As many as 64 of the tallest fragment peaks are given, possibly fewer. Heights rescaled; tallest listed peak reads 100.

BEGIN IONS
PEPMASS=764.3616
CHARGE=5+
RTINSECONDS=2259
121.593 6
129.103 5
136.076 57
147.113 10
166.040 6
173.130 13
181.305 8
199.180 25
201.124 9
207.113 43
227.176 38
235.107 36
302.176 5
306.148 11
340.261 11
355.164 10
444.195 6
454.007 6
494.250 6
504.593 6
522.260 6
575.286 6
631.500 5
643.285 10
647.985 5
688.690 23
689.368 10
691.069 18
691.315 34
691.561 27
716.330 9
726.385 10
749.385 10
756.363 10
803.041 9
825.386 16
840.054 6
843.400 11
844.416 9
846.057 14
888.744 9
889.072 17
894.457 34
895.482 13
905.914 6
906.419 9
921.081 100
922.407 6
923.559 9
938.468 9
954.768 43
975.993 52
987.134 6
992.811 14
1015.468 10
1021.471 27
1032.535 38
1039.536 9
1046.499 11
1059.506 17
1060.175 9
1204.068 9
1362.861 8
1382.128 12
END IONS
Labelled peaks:
| m/z | ion |
|---|---|
| 147.11 | y(1)+ +K |
| 749.39 | y(7)+ |
| 494.25 | y(9)++ +TH |
| 1046.50 | y(18)++ |
| 235.11 | b(2)+ +YA |
| 306.15 | b(3)+ +A |
| 643.29 | b(6)+ +SSY |
| 756.36 | b(7)+ +L |
| 843.40 | b(8)+ +S |
| 129.10 | y(1)-H2O+ |
| 825.39 | b(8)-H2O+ |
| 938.47 | b(9)-H2O+ |
| 1039.54 | b(10)-H2O+ |
| 207.11 | a(2)+ |
| 302.18 | int(SLT) |
| 355.16 | int(PEQ) |
| 444.20 | int(EQW) |
| 136.08 | Y immonium |
Matches:
1. YAASSYLSLTPEQWKSHRSYSC(+57.02)QVTHEGSTVEK selected as M+1 (prob. 0.40)
2. YAASSYLSLTPEQWKSHRSYSC(+57.02)Q(+0.98)VTHEGSTVEK (prob. 0.30)
3. YAASSYLSLTPEQ(+0.98)WKSHRSYSC(+57.02)QVTHEGSTVEK (prob. 0.15)
Measured neutral mass: 3816.772 Da (M+1 peak)

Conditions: The sample was sourced from Homo sapiens. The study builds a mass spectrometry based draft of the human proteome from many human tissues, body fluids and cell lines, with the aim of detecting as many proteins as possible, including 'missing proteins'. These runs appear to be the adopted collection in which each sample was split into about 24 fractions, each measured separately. The enzyme used for digestion was trypsin. Fragmentation technique: HCD.